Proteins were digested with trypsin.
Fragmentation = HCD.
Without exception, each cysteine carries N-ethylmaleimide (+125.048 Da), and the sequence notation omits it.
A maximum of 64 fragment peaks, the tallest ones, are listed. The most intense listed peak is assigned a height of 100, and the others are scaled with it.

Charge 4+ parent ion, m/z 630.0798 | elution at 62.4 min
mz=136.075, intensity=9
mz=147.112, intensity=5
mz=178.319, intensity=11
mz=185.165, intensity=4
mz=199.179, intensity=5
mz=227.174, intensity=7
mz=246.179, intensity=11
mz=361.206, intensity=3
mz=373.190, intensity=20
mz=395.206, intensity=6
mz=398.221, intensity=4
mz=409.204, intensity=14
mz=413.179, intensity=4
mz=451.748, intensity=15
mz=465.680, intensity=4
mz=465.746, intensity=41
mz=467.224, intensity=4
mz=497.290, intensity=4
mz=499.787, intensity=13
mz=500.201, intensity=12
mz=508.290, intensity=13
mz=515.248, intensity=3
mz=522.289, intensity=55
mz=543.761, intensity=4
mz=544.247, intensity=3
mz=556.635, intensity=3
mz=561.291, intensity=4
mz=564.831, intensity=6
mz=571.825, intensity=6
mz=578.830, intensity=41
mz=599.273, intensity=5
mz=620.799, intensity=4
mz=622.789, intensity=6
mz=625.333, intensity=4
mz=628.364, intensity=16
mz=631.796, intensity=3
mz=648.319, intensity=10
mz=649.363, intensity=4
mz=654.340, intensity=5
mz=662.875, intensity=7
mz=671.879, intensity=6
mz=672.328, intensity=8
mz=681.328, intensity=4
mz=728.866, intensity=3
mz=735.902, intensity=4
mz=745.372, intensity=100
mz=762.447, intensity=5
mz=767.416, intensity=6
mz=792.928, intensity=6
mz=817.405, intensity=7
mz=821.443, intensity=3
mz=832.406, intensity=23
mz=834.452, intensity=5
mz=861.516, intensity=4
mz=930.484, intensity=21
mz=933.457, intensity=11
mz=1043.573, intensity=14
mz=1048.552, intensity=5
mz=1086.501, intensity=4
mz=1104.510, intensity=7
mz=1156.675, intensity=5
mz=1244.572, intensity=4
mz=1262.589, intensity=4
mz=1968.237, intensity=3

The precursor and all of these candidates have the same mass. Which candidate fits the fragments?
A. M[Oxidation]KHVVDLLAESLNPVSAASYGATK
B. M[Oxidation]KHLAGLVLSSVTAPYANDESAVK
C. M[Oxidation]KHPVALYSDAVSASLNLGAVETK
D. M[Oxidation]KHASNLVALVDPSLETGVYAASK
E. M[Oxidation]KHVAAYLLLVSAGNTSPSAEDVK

Final answer: E, M[Oxidation]KHVAAYLLLVSAGNTSPSAEDVK. b and y ions that find a matching peak: 1 for A, 5 for B, 1 for C, 2 for D and 27 for E.

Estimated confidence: confident, 99%
Peak labels:
136.075 → immonium Y
147.112 → y1
199.179 → int. LL-CO
227.174 → int. LL
246.179 → y2
361.206 → y3
373.190 → y7++
409.204 → b7++
465.746 → b8++
467.224 → y9++
500.201 → int. PSAED
515.248 → y10-H2O++
522.289 → b9++
543.761 → y11-H2O++
544.247 → y11-NH3++
561.291 → y5
578.830 → b10++
622.789 → y13-H2O++
628.364 → b11++
631.796 → y13++
648.319 → y6
654.340 → b6
662.875 → b12-H2O++
671.879 → b12++
672.328 → y14-H2O++
681.328 → y14++
728.866 → y15-H2O++
735.902 → b14++
745.372 → y7
792.928 → b15++
817.405 → b7
832.406 → y8
834.452 → b16-H2O++
930.484 → b8
933.457 → y9
1043.573 → b9
1086.501 → y11-H2O
1104.510 → y11
1156.675 → b10
1244.572 → y13-H2O
1262.589 → y13